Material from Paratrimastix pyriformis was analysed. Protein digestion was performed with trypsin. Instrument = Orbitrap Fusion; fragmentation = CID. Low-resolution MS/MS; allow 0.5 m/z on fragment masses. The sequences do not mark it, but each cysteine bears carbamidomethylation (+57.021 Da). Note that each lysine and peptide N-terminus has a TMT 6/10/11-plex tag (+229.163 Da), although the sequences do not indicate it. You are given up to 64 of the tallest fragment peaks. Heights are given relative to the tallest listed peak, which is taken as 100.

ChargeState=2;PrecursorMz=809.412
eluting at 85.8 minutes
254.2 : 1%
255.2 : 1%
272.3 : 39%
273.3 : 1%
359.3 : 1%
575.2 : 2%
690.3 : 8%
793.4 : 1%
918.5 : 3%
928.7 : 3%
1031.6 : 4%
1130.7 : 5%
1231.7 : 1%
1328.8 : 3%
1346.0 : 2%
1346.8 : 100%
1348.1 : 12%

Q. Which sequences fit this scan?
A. ESEDDILVTDPR, high

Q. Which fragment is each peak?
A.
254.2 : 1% [y2-H2O]
255.2 : 1% [n/a]
272.3 : 39% [y2]
273.3 : 1% [n/a]
359.3 : 1% [b1]
575.2 : 2% [n/a]
690.3 : 8% [b4]
793.4 : 1% [n/a]
918.5 : 3% [b6]
928.7 : 3% [y8]
1031.6 : 4% [b7]
1130.7 : 5% [b8]
1231.7 : 1% [b9]
1328.8 : 3% [b10-H2O]
1346.0 : 2% [n/a]
1346.8 : 100% [b10]
1348.1 : 12% [n/a]

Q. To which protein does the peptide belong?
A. Signal recognition particle receptor subunit beta (PAPYR_1395, A0ABQ8USW6), residues 65 to 76.

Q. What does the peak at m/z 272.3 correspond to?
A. The peak at m/z 272.3 belongs to y2, i.e. the last 2 residues (PR), charge 1+.

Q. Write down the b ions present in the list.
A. b1, b4, b6, b7, b8, b9 and b10.